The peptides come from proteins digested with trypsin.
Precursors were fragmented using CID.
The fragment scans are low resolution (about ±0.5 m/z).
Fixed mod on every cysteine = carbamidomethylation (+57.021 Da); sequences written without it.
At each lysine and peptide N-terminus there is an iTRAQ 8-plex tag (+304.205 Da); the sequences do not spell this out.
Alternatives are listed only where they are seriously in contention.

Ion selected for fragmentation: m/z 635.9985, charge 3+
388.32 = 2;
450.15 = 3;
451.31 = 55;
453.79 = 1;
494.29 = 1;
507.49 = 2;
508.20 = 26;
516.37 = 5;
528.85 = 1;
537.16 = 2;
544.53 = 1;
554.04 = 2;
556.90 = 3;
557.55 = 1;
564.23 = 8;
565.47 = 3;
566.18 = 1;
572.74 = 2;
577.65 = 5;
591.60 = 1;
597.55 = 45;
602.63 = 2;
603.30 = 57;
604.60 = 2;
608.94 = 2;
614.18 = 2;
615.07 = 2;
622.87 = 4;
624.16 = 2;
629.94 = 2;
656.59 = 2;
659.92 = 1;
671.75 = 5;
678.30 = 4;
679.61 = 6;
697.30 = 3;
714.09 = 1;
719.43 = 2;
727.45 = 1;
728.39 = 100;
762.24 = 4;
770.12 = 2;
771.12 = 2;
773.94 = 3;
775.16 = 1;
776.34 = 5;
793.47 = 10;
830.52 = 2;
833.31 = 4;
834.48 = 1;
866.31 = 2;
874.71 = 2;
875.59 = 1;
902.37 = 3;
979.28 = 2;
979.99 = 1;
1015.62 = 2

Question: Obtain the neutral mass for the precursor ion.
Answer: Take the m/z, subtract 1.00728, multiply what remains by 3, and you get 1904.974 Da.

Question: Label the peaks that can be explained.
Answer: y1 = 451.31 | b7-98^2+ = 508.20 | y6^2+ = 537.16 | y7^2+ = 572.74 | prec-98^3+ = 603.30 | b9-98^2+ = 622.87 | b9^2+ = 671.75 | y3 = 678.30 | b10^2+ = 728.39 | b4 = 762.24 | y4-17 = 776.34 | y4 = 793.47 | b5 = 833.31 | b5 13C = 834.48 | b6-98 = 902.37

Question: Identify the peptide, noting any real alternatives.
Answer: {"EQAEAS[Phospho]IDNLK": "98%"}

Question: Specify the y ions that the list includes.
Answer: y1, y3, y4, y6 and y7.

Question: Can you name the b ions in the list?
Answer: b4, b5, b9 and b10.